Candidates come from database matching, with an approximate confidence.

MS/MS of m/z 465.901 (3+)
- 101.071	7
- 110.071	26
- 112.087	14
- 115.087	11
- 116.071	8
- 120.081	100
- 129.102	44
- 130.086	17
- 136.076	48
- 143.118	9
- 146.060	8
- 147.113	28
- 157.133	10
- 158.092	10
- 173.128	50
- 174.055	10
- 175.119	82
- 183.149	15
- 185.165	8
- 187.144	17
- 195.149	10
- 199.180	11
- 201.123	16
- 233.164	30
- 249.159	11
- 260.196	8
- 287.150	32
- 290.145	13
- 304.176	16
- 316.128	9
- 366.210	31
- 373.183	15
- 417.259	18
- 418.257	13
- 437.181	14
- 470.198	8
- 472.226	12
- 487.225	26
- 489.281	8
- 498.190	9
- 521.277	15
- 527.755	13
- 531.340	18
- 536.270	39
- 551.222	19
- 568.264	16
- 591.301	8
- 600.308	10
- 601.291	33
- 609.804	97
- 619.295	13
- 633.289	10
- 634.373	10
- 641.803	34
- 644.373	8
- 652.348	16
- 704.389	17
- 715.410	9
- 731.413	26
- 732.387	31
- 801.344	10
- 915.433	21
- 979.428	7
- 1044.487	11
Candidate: LFRPW(+31.99)LNM(+15.99)DR, probability 90%
Elemental formula: C62H94N18O17S | Calculated monoisotopic mass: 1394.6765 Da | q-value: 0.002 | Measured neutral mass: 1394.681 Da | Order not fixed by the main ion series: P4-W5
Peak identities: immonium R-NH3 (112.087), immonium F (120.081), y1-NH3 (158.092), y1 (175.119), a2 (233.164), y2 (290.145), y3-CH4SO (373.183), b3 (417.259), y3 (437.181), RPW(+31.99) internal (472.226), y4-CH4SO (487.225), y8-CH4SO^2+ (536.270), y4 (551.222), y8^2+ (568.264), y5-CH4SO (600.308), y9-CH4SO^2+ (609.804), FRPW(+31.99) internal (619.295), y9-NH3^2+ (633.289), y9^2+ (641.803), a5 (704.389), b5 (732.387), y7-CH4SO (915.433), y7 (979.428)

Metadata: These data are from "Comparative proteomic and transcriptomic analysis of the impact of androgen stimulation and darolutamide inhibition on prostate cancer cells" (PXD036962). The sample analysed here came from Homo sapiens. Androgen-sensitive VCaP prostate cancer cells were stimulated with the synthetic androgen R1881 and treated with the AR antagonist darolutamide, and profiled by label-free proteomics at two time points. The study compares protein responses with transcript responses to androgen stimulation and AR inhibition. Recorded for this sample: strain: VCaP; material: prostate cancer cell line. The proteins had been digested by trypsin. Mass spectrometer: Q Exactive Plus. Fragmentation method: HCD.